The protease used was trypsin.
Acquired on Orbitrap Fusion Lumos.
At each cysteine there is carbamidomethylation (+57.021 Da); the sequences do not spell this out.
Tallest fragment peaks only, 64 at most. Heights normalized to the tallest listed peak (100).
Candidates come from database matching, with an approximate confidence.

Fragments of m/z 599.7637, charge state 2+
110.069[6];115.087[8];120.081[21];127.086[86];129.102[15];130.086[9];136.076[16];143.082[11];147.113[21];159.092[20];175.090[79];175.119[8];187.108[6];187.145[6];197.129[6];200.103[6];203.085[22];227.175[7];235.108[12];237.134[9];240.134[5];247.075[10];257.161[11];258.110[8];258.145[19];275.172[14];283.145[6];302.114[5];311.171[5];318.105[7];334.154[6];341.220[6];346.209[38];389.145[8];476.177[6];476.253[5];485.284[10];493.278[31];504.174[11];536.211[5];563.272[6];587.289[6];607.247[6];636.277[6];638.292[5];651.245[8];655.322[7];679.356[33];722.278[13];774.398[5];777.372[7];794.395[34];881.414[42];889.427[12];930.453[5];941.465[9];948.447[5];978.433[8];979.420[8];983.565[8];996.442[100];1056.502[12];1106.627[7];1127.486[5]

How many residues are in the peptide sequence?
10 residues long.

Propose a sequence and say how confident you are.
AMDSDWFAQK [99%]

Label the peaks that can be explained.
* 996.442 = y8
* 175.090 = a2
* 881.414 = y7
* 346.209 = y3
* 679.356 = y5
* 493.278 = y4
* 203.085 = b2
* 120.081 = immonium F
* 147.113 = y1
* 159.092 = immonium W
* 258.145 = y2-NH3
* 129.102 = y1-H2O
* 275.172 = y2
* 257.161 = y2-H2O
* 504.174 = internal DSDW
* 247.075 = internal MD
* 130.086 = y1-NH3
* 979.420 = y8-NH3
* 978.433 = y8-H2O
* 389.145 = internal SDW
* 200.103 = internal AQ
* 334.154 = internal WF
* 536.211 = internal SDWF
* 302.114 = internal DW
* 476.253 = y4-NH3
* 1127.486 = y9

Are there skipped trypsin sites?
No site was missed.